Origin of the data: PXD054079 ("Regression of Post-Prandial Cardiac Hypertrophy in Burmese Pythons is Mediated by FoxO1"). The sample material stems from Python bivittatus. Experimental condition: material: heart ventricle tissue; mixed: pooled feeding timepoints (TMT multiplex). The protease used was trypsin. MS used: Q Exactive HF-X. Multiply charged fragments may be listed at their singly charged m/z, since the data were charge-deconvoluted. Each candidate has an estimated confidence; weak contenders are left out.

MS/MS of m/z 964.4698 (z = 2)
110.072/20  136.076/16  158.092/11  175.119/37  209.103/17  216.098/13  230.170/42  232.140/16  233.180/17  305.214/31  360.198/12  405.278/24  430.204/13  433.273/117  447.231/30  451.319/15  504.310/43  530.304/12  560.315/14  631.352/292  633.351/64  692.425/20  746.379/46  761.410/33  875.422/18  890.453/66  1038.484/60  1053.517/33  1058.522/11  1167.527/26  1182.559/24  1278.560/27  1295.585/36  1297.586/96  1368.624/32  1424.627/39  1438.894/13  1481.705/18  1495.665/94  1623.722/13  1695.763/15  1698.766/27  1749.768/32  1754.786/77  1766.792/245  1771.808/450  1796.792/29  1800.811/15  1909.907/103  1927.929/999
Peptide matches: {"(+304.21)-QAEQEYEDALSQGR": "almost certain, 99%"}
Modified residues: a TMTpro tag on the N-terminus; Chemical formula: C74[13C]7H127N21[15N]2O31; Calculated mass: 1926.9244 Da; Precursor error: +0.3 ppm; Intensity explained: 67%; Cleavages seen: 13 of 13; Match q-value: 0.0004; Protein: LOW QUALITY PROTEIN: von Willebrand factor A domain-containing protein 5A (LOC103058116, A0A9F3QWA7); Residues: 81-94; Organism: Python bivittatus
Assignments:
parent: 1927.929
y6: 631.352
b1: 433.273
b8: 1297.586
y13: 1495.665
b5: 890.453
b3: 633.351
y9: 1038.484
y7: 746.379
b2: 504.310
y12: 1424.627
y1: 175.119
y11: 1295.585
b4: 761.410
b6: 1053.517
b9: 1368.624
whole tag: 305.214
y4: 447.231
y11-NH3: 1278.560
y10: 1167.527
a1: 405.278
b7: 1182.559
b10: 1481.705
y8: 875.422
y2: 232.140
Imm-Y: 136.076
y5: 560.315
y4-NH3: 430.204
y3: 360.198
y1-NH3: 158.092